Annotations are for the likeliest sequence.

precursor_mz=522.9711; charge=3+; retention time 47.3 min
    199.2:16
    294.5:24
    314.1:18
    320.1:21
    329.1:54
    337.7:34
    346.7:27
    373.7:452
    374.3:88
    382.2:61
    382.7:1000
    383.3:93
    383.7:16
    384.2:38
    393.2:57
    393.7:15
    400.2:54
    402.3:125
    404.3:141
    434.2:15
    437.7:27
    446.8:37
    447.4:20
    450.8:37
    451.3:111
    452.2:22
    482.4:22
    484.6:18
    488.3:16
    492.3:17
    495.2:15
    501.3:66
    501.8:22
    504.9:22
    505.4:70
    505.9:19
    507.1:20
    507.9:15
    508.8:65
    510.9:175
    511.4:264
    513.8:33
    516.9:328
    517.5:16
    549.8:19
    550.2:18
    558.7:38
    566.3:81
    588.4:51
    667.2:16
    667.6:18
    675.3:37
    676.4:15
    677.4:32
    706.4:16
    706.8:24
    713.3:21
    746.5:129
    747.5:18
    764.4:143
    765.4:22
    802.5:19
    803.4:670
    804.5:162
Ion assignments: 451.3: y1 +K(+304.21), 566.3: y2 +D, 764.4: y4 +PT, 382.7: y4++, 446.8: y5++ +Q, 404.3: b1 +(+304.21)-V, 588.4: b3 +PS, 675.3: b4 +S, 803.4: b5 +Q, 402.3: b5++, 450.8: b6++ +P, 558.7: b8++ +TD, 373.7: y4-H2O++, 516.9: parent-H2O+++, 452.2: y1 isotope, 676.4: b4 isotope, 765.4: y4 isotope, 804.5: b5 isotope
Peptide matches:
1. (+304.21)-VPSSQPTDK(+304.21) | near certain, 99%
PTMs: a TMTpro tag on the N-terminus and a TMTpro tag on K9; Formula: C56[13C]14H117N13[15N]4O22; Calculated mass: 1565.8910 Da; Mass error: +0.3 ppm; Matched intensity: 65%; Bonds covered: 7 of 8; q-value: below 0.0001; Species: Streptomyces formicae; Neutral mass: 1565.891 Da

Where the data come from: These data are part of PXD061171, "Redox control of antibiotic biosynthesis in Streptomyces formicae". Sample origin: Streptomyces formicae. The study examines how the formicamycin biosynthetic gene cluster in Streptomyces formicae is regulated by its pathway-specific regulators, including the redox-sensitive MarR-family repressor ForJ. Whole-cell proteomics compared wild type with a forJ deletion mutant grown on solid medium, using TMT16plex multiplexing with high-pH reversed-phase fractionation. The sample: material: whole-cell biomass; medium: SFM agar; time: 5 days growth. Proteins were cut into peptides with trypsin. Measured on Orbitrap Eclipse (CID). Fragment masses are of low resolution, good to about 0.5 m/z.